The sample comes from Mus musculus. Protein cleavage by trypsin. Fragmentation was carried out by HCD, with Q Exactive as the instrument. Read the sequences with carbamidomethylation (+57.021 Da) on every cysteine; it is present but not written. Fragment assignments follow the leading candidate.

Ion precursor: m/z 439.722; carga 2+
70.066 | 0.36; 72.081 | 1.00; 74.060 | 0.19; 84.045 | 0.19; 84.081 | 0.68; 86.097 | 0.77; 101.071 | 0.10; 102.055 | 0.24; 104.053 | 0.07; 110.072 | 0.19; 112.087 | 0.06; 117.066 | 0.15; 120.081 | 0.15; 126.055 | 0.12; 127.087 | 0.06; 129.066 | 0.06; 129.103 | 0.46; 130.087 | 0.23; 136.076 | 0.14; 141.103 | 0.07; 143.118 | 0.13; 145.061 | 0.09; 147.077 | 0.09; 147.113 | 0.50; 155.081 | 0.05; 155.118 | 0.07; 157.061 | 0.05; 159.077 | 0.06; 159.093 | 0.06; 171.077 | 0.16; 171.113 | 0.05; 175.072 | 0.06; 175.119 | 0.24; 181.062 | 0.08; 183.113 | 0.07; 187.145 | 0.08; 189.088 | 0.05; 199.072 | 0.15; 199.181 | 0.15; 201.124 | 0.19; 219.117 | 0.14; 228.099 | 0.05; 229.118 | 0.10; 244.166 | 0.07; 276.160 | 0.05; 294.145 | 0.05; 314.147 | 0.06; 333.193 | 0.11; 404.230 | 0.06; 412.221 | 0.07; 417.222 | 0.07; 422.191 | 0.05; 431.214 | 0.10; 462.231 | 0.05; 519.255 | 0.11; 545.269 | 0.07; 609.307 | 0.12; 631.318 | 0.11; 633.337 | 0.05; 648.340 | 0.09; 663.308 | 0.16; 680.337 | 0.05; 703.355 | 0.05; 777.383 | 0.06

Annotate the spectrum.
imm(P) (70.066), a1 (74.060), imm(E-H2O) (84.045), imm(E) (102.055), imm(R-NH3) (112.087), imm(F) (120.081), a2 (171.113), y1 (175.119), y3 (333.193), precursor-NH3^2 (431.214), y4 (462.231), y5 (609.307), y6-NH3 (663.308), y6 (680.337), y7 (777.383)

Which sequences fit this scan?
TPAFESAR (near certain)